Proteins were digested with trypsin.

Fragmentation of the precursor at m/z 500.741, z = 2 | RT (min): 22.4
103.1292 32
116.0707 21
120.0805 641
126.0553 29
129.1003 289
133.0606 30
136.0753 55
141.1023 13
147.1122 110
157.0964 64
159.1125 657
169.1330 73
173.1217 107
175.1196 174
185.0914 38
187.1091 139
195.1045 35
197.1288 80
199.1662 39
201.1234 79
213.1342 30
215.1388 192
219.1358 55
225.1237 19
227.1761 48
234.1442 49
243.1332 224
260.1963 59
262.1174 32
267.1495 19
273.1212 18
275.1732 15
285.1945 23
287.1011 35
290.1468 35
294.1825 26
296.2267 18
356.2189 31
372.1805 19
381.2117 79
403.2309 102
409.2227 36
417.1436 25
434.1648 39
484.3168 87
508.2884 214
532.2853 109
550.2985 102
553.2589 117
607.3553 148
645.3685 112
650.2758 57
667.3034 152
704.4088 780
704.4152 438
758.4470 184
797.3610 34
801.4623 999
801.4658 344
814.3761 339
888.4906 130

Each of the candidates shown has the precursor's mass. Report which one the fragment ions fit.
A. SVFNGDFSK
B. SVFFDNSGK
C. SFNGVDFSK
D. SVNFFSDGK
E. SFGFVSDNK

Option A: SVFNGDFSK. Matching b and y ions: 7 for A, 5 for B, 3 for C, 5 for D and 1 for E.

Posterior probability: 99%
Assignments: immonium F at 120.0805; y1-18 at 129.1003; y1 at 147.1122; a2 at 159.1125; b2 at 187.1091; y2 at 234.1442; y3 at 381.2117; internal FNGD at 434.1648; y5 at 553.2589; y6-17 at 650.2758; y6 at 667.3034; y7 at 814.3761